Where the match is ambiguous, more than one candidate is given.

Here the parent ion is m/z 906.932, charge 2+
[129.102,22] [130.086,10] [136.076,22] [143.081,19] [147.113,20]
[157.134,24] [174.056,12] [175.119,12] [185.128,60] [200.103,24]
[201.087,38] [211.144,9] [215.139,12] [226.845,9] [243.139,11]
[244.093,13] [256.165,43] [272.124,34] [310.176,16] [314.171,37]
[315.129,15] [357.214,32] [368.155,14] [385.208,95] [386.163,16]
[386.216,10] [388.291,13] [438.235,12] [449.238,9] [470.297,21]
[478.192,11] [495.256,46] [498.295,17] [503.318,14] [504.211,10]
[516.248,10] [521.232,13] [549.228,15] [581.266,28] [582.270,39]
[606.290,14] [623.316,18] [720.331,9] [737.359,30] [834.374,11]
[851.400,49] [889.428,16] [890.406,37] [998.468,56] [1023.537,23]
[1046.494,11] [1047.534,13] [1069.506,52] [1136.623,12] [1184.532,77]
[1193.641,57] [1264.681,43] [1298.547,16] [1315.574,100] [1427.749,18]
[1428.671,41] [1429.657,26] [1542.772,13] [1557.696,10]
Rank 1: LAAEIMDAFNNQGGAYK, high, 99%
Mods: none; Calculated monoisotopic mass: 1811.8512 Da; Bond coverage: 14 of 16; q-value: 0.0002; Species: Segatella baroniae
Peak annotations: 1315.574 y(12) | 385.208 b(4) | 1184.532 y(11) | 185.128 b(2) | 998.468 y(9) | 1069.506 y(10) | 851.400 y(8) | 495.256 y(5) | 256.165 b(3) | 201.087 internal AE | 314.171 internal AEI | 272.124 internal AAE | 357.214 a(4) | 737.359 y(7) | 157.134 a(2) | 136.076 imm(Y) | 129.102 y(1)-H2O | 470.297 a(5) | 147.113 y(1) | 143.081 internal AA | 623.316 y(6) | 498.295 b(5) | 1298.547 y(12)-NH3 | 310.176 y(2) | 606.290 y(6)-NH3 | 438.235 y(4) | 834.374 y(8)-NH3 | 1557.696 y(14) | 130.086 y(1)-NH3 | 720.331 y(7)-NH3

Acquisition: The sample originates from Segatella baroniae B14. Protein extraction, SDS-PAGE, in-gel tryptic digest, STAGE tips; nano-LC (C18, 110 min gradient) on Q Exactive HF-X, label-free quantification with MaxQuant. Enzymatic digestion was performed using trypsin. Fragmentation mode: HCD.